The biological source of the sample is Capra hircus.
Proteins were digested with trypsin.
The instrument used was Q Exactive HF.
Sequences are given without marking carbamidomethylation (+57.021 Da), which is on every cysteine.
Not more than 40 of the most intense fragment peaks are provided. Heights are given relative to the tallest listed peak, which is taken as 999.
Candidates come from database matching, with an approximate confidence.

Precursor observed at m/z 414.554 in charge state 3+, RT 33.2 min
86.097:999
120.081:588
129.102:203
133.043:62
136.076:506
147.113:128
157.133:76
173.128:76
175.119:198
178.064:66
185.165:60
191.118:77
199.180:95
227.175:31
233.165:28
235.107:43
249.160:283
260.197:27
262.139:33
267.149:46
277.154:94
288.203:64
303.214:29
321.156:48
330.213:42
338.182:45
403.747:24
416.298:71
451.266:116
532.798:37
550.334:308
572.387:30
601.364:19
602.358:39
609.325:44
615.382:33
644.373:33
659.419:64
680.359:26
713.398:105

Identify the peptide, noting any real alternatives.
CQFFSGVLKR
Probability correct: 0.99

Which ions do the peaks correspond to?
175.12 y1 +R
303.21 y2 +K
416.30 y3 +L
572.39 y5 +GV
659.42 y6 +S
330.21 y6^2
403.75 y7^2 +F
532.80 y9-NH3^2
133.04 a1
235.11 int(FS)
86.10 L/I immonium
120.08 F immonium

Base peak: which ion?
m/z 86.097 represents L/I immonium, namely the immonium ion of leucine or isoleucine.